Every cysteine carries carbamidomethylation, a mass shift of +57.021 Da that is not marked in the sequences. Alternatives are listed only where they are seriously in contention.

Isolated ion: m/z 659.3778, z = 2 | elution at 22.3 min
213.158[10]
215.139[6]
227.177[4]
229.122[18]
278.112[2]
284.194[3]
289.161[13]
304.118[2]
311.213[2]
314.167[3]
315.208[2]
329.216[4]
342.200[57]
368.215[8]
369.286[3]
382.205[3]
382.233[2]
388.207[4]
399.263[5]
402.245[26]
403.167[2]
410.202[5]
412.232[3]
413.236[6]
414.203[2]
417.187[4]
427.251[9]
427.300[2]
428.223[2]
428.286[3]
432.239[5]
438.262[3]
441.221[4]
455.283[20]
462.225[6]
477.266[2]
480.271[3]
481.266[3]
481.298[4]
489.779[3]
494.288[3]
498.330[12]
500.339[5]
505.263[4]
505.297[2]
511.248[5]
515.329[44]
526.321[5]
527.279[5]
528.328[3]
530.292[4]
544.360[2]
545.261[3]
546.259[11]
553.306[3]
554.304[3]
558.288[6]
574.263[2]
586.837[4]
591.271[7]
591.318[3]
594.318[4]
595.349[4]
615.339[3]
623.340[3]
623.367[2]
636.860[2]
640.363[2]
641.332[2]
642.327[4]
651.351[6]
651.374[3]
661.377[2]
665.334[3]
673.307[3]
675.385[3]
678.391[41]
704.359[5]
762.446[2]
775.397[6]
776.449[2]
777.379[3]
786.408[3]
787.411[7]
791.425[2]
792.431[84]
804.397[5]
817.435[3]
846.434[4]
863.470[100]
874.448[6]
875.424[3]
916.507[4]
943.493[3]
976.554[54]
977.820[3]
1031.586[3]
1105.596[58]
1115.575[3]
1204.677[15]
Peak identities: 289.161 y2 +NR, 402.245 y3 +L, 515.329 y4 +L, 678.391 y5 +Y, 792.431 y6 +N, 863.470 y7 +A, 432.239 y7(2+), 976.554 y8 +L, 1105.596 y9 +E, 553.306 y9(2+), 1204.677 y10 +V, 213.158 b2 +LV, 342.200 b3 +E, 455.283 b4 +L, 526.321 b5 +A, 640.363 b6 +N, 916.507 b8 +YL, 775.397 y6-NH3, 388.207 y6-NH3(2+), 846.434 y7-NH3, 480.271 y8-NH3(2+), 594.318 y10-NH3(2+), 623.340 b6-NH3, 786.408 b7-NH3, 498.330 a5, 227.177 int(LL), 278.112 int(NY), 314.167 int(ELA), 413.236 int(VELA)
Proposed sequence: LVELANYLLNR (prob. 0.99)
Precursor mass error: -3.2 ppm
Explained intensity: 69%
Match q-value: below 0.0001
Source protein: Polyprenyl synthetase (Amuc_1264, B2URK4)
Residues: 285-295
Protein's organism: Akkermansia muciniphila
Stretches of unproven order: N10-R11

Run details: The sample material stems from Akkermansia muciniphila ATCC BAA-835. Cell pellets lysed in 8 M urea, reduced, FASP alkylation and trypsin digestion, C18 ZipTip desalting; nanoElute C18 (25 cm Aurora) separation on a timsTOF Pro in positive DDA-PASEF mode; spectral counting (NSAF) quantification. Conditions of this sample: strain: ATCC BAA-835; treatment: monoculture; medium: BHI base medium; material: cell pellet; time: 24 h. The digestion used trypsin. MS instrument: timsTOF Pro.